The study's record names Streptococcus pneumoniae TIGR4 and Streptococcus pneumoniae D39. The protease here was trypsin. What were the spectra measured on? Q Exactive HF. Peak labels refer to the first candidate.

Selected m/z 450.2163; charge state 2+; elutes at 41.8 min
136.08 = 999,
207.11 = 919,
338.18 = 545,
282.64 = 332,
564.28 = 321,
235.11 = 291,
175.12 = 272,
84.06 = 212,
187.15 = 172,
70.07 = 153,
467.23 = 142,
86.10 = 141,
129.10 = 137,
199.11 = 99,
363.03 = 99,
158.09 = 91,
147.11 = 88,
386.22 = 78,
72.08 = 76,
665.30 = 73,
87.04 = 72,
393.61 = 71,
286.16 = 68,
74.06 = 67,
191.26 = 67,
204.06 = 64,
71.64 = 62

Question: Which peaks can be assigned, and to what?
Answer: 175.12 -> y1 +R; 338.18 -> y2 +Y; 467.23 -> y3 +E; 564.28 -> y4 +P; 282.64 -> y4^2; 235.11 -> b2 +AY; 158.09 -> y1-NH3; 207.11 -> a2; 199.11 -> internal TP; 70.07 -> immonium P; 74.06 -> immonium T; 136.08 -> immonium Y

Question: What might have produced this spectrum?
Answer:
  AYTPEYR [0.99]

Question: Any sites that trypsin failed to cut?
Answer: There are none.

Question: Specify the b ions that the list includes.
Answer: b2.